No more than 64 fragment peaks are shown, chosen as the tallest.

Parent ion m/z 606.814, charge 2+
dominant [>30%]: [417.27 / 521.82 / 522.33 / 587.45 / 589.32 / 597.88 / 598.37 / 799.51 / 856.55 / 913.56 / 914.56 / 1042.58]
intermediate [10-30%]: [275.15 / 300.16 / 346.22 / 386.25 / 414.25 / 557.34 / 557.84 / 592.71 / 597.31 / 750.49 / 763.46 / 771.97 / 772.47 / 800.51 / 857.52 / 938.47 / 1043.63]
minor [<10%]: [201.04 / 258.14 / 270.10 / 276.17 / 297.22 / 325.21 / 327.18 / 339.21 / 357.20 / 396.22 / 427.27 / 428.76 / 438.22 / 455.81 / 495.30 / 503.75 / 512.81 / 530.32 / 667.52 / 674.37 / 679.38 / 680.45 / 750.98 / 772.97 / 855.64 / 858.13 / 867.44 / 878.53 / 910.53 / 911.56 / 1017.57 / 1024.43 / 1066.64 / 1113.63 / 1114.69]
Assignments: 258.14 [y(3)-NH3] | 275.15 [y(3)] | 300.16 [b(3)] | 339.21 [b(4)-H2O] | 346.22 [y(4)] | 357.20 [b(4)] | 386.25 [a(5)] | 396.22 [b(5)-H2O] | 414.25 [b(5)] | 417.27 [y(5)] | 428.76 [y(10)^2] | 512.81 [y(12)-H2O^2] | 521.82 [y(12)^2] | 530.32 [y(6)] | 557.34 [y(13)^2] | 587.45 [y(7)] | 597.88 [precursor-H2O^2] | 799.51 [y(9)] | 800.51 [y(9)+i] | 856.55 [y(10)] | 857.52 [y(10)+i] | 867.44 [b(10)] | 910.53 [a(11)] | 913.56 [y(11)] | 914.56 [y(11)+i] | 938.47 [b(11)] | 1042.58 [y(12)] | 1043.63 [y(12)+i] | 1066.64 [b(13)] | 1113.63 [y(13)]
Potential peptides:
1) VAEGGPN[Deamidated]GLAAGAK, highly likely
Modifications: deamidation on N7
Chemical formula: C51H85N15O19
Calculated mass: 1211.6146 Da
Intensity explained: 70%
Bond coverage: 11 of 13
Measured neutral mass: 1211.613 Da
Stretches of unproven order: P6-N7, G12-A13

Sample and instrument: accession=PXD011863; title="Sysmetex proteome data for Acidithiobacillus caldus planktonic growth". Sample organism: Acidithiobacillus caldus. Recorded for this sample: material: planktonic cells. Peptides were produced with trypsin as the protease. The instrument was LTQ Orbitrap Elite. Fragment tolerance: 0.5 m/z.